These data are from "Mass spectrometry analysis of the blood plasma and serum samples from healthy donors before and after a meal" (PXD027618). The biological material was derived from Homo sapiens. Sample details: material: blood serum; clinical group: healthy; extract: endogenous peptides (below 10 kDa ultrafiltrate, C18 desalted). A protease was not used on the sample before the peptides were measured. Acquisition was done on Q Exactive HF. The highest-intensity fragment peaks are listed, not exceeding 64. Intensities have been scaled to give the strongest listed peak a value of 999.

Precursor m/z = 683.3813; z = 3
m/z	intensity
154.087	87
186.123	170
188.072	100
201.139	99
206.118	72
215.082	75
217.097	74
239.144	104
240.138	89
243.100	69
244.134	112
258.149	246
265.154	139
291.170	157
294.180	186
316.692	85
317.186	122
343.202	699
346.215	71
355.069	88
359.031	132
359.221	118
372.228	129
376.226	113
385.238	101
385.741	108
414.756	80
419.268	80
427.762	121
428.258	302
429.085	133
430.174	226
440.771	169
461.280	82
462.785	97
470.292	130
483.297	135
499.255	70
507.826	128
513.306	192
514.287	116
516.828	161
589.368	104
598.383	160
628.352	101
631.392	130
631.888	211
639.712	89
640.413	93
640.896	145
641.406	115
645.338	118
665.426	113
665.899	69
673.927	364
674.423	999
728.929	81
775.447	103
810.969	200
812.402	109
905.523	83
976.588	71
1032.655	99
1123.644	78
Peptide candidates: {"(ac)-AEGKAGGAAGLFAKQVQKKF": 0.90}
Mods: acetylation on the N-terminus; Formula: C93H150N26O26; Theoretical neutral mass: 2047.1215 Da; Error: +0.3 ppm; Explained intensity: 10%; Backbone bonds with an ion: 7 of 19; Protein: Bridging integrator 2 (BIN2, Q9UBW5); Protein positions: 2-21
Fragment annotation:
154.087	87	none
186.123	170	none
188.072	100	none
201.139	99	none
206.118	72	none
215.082	75	none
217.097	74	none
239.144	104	none
240.138	89	none
243.100	69	b2+
244.134	112	none
258.149	246	none
265.154	139	none
291.170	157	none
294.180	186	y2+
316.692	85	y5-NH3++
317.186	122	none
343.202	699	none
346.215	71	none
355.069	88	none
359.031	132	none
359.221	118	none
372.228	129	none
376.226	113	none
385.238	101	none
385.741	108	none
414.756	80	none
419.268	80	none
427.762	121	none
428.258	302	none
429.085	133	none
430.174	226	none
440.771	169	none
461.280	82	none
462.785	97	none
470.292	130	none
483.297	135	none
499.255	70	b5+
507.826	128	none
513.306	192	none
514.287	116	none
516.828	161	none
589.368	104	none
598.383	160	none
628.352	101	none
631.392	130	none
631.888	211	none
639.712	89	none
640.413	93	none
640.896	145	none
641.406	115	none
645.338	118	none
665.426	113	none
665.899	69	none
673.927	364	none
674.423	999	none
728.929	81	none
775.447	103	y15++
810.969	200	y16++
812.402	109	b10+
905.523	83	none
976.588	71	y8+
1032.655	99	none
1123.644	78	y9+